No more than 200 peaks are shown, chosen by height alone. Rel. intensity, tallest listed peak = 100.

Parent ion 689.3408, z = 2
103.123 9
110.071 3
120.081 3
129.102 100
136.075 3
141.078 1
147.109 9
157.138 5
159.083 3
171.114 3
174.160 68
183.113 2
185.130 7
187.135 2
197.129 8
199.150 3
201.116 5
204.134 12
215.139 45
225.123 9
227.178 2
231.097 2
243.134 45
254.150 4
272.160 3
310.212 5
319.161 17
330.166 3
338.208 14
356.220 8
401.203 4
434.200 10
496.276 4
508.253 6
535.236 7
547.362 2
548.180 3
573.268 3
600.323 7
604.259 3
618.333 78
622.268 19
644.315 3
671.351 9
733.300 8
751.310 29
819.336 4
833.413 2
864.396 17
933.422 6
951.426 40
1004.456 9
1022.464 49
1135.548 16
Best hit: ELIASIESTDN[+0.9840]GK (near certain)
Theoretical neutral mass: 1376.6671 Da
Error: -0.0 ppm
Intensity explained: 65%
Cleavages seen: 9 of 12
Precursor neutral mass: 1376.667 Da
Residues the ladder does not order: E1-L2, T9-D10, G12-K13
Fragment matches:
m/z 129.102: y1-H2O
m/z 185.130: internal IA
m/z 204.134: y2
m/z 215.139: a2
m/z 225.123: b2-H2O
m/z 227.178: internal LI
m/z 243.134: b2
m/z 254.150: internal IAS-H2O
m/z 272.160: internal IAS
m/z 319.161: y3
m/z 330.166: internal SIE
m/z 338.208: b3-H2O
m/z 356.220: b3
m/z 401.203: internal ASIE
m/z 496.276: b5-H2O
m/z 535.236: y5
m/z 604.259: y6-H2O
m/z 622.268: y6
m/z 733.300: y7-H2O
m/z 751.310: y7
m/z 864.396: y8
m/z 933.422: y9-H2O
m/z 951.426: y9
m/z 1004.456: y10-H2O
m/z 1022.464: y10
m/z 1135.548: y11

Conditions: Digestion protease: trypsin.